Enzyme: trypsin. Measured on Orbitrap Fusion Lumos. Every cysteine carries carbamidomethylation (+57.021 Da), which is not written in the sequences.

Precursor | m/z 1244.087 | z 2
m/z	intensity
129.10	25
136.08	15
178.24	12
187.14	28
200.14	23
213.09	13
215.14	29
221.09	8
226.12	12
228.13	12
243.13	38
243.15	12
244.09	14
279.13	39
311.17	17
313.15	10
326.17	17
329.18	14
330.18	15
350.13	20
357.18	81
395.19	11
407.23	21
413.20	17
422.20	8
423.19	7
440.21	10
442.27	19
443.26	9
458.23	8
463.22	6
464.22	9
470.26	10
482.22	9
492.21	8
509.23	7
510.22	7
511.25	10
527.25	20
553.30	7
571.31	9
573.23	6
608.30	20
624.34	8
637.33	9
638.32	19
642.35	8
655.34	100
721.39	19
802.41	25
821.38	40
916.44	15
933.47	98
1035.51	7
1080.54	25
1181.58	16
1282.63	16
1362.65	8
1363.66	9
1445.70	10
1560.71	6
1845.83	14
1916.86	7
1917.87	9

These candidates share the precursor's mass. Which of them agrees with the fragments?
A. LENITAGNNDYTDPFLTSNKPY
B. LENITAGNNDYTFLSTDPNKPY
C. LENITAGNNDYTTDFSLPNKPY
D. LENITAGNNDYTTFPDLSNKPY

Option D. Matching b and y ions: 14 for A, 13 for B, 14 for C and 17 for D.

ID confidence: secure
Explained peaks:
136.08: immonium Y
200.14: internal NI-CO
213.09: internal PD
215.14: a2
228.13: internal NI
243.13: b2
243.15: internal NK
244.09: internal EN
279.13: y2
326.17: internal PDL
329.18: a3
330.18: internal SNK
357.18: b3
407.23: y3
413.20: internal PDLS
442.27: a4
443.26: internal LSNK
458.23: internal ENIT
470.26: b4
527.25: internal PDLSN
553.30: b5-H2O
571.31: b5
608.30: y5
624.34: b6-H2O
642.35: b6
655.34: internal PDLSNK
721.39: y6
916.44: y8-NH3
933.47: y8
1080.54: y9
1181.58: y10
1282.63: y11
1445.70: y12
1560.71: y13
1845.83: y16
1916.86: y17
1917.87: y17 13C